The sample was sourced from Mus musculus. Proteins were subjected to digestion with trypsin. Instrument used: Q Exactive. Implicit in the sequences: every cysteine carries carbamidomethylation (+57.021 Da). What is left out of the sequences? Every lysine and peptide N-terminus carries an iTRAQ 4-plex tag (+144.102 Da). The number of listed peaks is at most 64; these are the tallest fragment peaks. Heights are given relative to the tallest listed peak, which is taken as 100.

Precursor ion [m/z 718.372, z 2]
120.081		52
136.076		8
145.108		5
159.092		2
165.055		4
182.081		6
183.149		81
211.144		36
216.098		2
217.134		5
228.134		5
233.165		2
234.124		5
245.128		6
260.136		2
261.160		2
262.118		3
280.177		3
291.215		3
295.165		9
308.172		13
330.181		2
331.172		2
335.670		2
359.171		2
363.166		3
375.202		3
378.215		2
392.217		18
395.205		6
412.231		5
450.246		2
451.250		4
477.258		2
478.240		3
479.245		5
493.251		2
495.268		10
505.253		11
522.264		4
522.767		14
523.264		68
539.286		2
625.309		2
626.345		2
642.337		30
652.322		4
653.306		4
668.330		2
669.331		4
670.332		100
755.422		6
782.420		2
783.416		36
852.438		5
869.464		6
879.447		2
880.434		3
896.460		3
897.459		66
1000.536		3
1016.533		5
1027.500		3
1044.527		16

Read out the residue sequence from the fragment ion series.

The precursor is at m/z 718.372, its charge is 2+, and its neutral mass is 1434.729 Da.

Start at 19.018 (water plus a proton) and follow the y series from the C-terminus:
y1 182.081: +163.063 = Y
y2 295.165: +113.084 = L/I
y3 392.217: +97.052 = P
y4 539.286: +147.069 = F
From the final y ion to the whole peptide (MH+): 896.45 = an unassigned stretch

The b series is read from the N-terminus and starts from a proton (1.007):
b1 308.172: +307.165 = Y with the terminal +144.10
b2 395.205: +87.033 = S
b3 523.264: +128.059 = Q
b4 670.332: +147.068 = F
b5 783.416: +113.084 = L/I
b6 897.459: +114.043 = N
b7 1044.527: +147.068 = F
Step from the final b ion to the whole peptide (MH+ - H2O): 373.20 = an unassigned stretch

Peptide: YSQFINFPIY | calculated mass: 1434.731 Da. The masses do not tell L from I, so that choice is not read from the ladders.

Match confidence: near certain
Annotation:
182.081,y(1)
295.165,y(2)
392.217,y(3)
539.286,y(4)
308.172,b(1)
395.205,b(2)
523.264,b(3)
670.332,b(4)
783.416,b(5)
897.459,b(6)
1044.527,b(7)
896.460,y(7)-NH3
505.253,b(3)-H2O
652.322,b(4)-H2O
653.306,b(4)-NH3
879.447,b(6)-H2O
880.434,b(6)-NH3
1027.500,b(7)-NH3
280.177,a(1)
495.268,a(3)
642.337,a(4)
755.422,a(5)
869.464,a(6)
1016.533,a(7)
183.149,int PI-CO
211.144,int PI
216.098,int SQ
217.134,int FP-CO
228.134,int IN
233.165,int FI-CO
234.124,int NF-CO
245.128,int FP
261.160,int FI
262.118,int NF
359.171,int NFP
363.166,int SQF
375.202,int FIN
120.081,imm(F)
136.076,imm(Y)
145.108,tag ion